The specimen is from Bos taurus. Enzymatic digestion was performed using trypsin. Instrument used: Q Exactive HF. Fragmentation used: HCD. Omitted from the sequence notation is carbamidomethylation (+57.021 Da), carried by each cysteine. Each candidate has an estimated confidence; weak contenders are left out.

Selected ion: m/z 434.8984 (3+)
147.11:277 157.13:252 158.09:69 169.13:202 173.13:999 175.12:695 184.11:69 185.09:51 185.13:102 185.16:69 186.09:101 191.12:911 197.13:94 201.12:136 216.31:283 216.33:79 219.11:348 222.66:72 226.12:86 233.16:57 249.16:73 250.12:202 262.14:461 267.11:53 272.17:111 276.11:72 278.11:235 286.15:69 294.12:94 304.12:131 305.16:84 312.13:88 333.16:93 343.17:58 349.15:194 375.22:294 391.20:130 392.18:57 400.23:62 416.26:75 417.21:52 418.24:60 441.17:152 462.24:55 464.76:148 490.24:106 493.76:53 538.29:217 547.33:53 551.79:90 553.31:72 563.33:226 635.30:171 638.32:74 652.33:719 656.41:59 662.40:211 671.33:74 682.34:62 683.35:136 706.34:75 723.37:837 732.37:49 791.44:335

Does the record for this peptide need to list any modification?
The answer is no.

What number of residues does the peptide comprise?
Residues: 11.

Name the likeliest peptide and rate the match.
{"TVSSHEVFLQR": "near certain"}

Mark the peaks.
173.13 a2, 175.12 y1, 791.44 y6, 563.33 y4, 662.40 y5, 441.17 int. SSHE, 464.76 y7(2+), 201.12 b2, 551.79 y9(2+), 312.13 int. SSH, 416.26 y3, 286.15 y2-NH3, 158.09 y1-NH3
Another precursor seems to contribute: FANYIDK (2+, m/z 435.72): 147.11 y1, 219.11 b2, 262.14 y2, 333.16 b3, 375.22 y3, 538.29 y4, 652.33 y5, 723.37 y6